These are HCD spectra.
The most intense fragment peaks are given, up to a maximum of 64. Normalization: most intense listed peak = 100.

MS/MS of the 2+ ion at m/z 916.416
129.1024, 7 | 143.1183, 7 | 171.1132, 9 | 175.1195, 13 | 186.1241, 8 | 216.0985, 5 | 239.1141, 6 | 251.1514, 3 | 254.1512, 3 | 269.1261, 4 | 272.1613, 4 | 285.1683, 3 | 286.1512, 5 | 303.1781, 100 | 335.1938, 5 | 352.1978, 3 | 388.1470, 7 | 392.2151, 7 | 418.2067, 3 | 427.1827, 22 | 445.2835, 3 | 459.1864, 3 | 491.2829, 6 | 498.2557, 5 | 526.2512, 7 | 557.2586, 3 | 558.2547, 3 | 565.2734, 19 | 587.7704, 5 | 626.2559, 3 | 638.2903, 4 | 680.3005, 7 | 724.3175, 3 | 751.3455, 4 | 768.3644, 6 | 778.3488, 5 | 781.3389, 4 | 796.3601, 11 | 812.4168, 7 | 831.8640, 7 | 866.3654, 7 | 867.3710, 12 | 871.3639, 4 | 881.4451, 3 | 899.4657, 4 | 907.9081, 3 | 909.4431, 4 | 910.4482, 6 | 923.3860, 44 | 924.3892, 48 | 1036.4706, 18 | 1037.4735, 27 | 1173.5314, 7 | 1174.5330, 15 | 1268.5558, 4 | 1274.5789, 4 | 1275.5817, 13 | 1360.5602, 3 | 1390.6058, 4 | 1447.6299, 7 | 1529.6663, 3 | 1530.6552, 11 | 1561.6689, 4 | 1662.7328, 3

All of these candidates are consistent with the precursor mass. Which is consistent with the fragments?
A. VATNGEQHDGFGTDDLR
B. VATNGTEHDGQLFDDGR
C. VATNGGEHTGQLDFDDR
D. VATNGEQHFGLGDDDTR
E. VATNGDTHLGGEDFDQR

Result: E, VATNGDTHLGGEDFDQR. b and y ion matches: 3 for A, 3 for B, 3 for C, 3 for D and 16 for E.

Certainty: firm, 99%
Identified fragments:
175.1195 y1 +R
303.1781 y2 +Q
418.2067 y3 +D
565.2734 y4 +F
680.3005 y5 +D
866.3654 y7 +GE
923.3860 y8 +G
1036.4706 y9 +L
1173.5314 y10 +H
1274.5789 y11 +T
171.1132 b2 +VA
272.1613 b3 +T
558.2547 b6 +NGD
796.3601 b8 +TH
909.4431 b9 +L
1529.6663 b15
285.1683 y2-H2O
286.1512 y2-NH3
254.1512 b3-H2O
778.3488 b8-H2O
143.1183 a2
768.3644 a8
881.4451 a9
907.9081 p-NH3++
216.0985 internal TN
239.1141 internal TH
251.1514 internal HL
352.1978 internal THL
388.1470 internal TNGD
924.3892 y8 isotope